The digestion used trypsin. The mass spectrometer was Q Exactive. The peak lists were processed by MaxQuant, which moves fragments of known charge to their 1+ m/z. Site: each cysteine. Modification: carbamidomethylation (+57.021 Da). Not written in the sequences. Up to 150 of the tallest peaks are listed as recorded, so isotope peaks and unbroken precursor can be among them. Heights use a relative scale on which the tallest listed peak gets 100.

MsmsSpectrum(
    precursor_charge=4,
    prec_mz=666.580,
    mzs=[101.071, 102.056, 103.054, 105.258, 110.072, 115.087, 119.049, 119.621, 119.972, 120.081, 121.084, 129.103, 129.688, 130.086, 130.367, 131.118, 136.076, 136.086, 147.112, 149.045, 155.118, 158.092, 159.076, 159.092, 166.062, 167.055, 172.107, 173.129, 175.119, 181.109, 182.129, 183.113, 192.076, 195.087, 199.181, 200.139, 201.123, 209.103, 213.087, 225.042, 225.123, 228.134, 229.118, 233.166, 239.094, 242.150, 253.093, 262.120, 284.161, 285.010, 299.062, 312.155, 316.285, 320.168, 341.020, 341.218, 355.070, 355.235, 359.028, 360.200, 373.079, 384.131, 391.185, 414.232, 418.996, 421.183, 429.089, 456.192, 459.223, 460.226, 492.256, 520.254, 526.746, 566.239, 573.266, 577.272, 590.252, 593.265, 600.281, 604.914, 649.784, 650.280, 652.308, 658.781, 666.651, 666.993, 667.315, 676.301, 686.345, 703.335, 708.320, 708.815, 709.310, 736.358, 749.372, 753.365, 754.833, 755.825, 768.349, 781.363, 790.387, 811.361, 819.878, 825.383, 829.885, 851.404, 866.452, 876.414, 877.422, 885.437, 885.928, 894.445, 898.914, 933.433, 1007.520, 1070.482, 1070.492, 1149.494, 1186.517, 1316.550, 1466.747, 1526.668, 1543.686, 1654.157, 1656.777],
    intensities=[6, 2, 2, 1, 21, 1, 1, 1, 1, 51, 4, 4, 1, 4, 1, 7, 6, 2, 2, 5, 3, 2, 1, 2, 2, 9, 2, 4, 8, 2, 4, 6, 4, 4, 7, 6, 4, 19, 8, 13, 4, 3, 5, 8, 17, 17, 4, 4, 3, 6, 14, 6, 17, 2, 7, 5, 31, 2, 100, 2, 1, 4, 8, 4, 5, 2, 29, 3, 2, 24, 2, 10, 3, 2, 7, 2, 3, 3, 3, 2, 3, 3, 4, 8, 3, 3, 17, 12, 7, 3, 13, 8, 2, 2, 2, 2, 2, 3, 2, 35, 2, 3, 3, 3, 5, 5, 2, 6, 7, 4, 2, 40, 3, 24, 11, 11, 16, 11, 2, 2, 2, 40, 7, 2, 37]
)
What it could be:
  AHPDVFNLLLQVMDHGSLTDNNGR (0.99)
Modifications: none | Formula: C114H179N35O37S | Monoisotopic mass: 2662.2922 Da | Share of listed intensity explained: 53% | Bonds covered: 16 of 23 | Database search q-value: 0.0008 | Measured neutral mass: 2662.291 Da | Residues whose order the peaks leave open: A1-H2, P3-D4, F6-N7, S17-L18, T19-D20, N21-G23
Peaks accounted for: 101.07 [imm(Q)], 110.07 [imm(H)], 120.08 [imm(F)], 121.08 [imm(F) M+1], 158.09 [y1-NH3], 173.13 [SL-CO internal], 175.12 [y1], 181.11 [a2], 183.11 [SL-H2O internal], 195.09 [HG internal], 200.14 [NL-CO internal], 201.12 [SL internal], 209.10 [b2], 213.09 [PD internal], 228.13 [NL internal], 242.15 [LQ internal], 253.09 [DH internal], 262.12 [FN internal], 312.16 [PDV internal], 341.22 [NLL internal], 355.24 [LLQ internal], 384.13 [MDH internal], 391.19 [b7++], 421.18 [b4], 459.22 [PDVF internal], 460.23 [y4], 492.26 [a5], 520.25 [b5], 526.75 [y10-H2O++], 573.27 [PDVFN internal], 593.27 [y11++], 649.78 [y12-H2O++], 650.28 [y12-H2O++ M+1], 658.78 [y12++], 676.30 [y6], 686.35 [PDVFNL internal], 708.32 [y13++], 708.82 [y13++ M+1], 753.37 [a7], 781.36 [b7], 819.88 [y15-H2O++], 866.45 [a8], 876.41 [y8], 877.42 [b8-NH3], 885.44 [y16++], 885.93 [b16-NH3++], 894.45 [b8], 933.43 [y9], 1070.49 [y10], 1526.67 [y14-NH3], 1543.69 [y14], 1656.78 [y15]